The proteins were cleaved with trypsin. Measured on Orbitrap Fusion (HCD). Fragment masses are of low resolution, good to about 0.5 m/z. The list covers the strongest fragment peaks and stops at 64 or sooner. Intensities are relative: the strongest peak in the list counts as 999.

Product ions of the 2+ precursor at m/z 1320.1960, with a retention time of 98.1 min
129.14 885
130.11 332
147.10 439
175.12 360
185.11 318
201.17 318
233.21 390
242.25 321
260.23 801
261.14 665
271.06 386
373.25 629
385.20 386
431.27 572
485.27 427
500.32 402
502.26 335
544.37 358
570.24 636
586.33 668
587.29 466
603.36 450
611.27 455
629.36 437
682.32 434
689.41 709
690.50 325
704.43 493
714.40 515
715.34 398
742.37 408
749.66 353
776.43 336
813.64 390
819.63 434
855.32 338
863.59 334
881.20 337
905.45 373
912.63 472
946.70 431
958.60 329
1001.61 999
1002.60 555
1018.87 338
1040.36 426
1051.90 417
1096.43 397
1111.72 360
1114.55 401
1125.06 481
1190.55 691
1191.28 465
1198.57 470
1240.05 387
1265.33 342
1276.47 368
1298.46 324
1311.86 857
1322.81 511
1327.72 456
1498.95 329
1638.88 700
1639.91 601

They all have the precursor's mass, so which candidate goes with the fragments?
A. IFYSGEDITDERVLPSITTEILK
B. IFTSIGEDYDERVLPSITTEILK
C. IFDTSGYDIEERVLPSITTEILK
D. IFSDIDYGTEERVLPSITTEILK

The answer is IFTSIGEDYDERVLPSITTEILK, option B. Matched b and y ion counts: 15 for A, 18 for B, 15 for C and 15 for D.

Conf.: 0.99
Fragment annotation:
mz,ion
147.10,y1+ +K
260.23,y2+ +L
373.25,y3+ +I
502.26,y4+ +E
603.36,y5+ +T
704.43,y6+ +T
1001.61,y9+ +PSI
1114.55,y10+ +L
1498.95,y13+ +ERV
946.70,y16++ +DYD
1638.88,b14+
129.14,y1-H2O+
431.27,b4-H2O+
544.37,b5-H2O+
233.21,a2+
1002.60,y9+ M+1
1639.91,b14+ M+1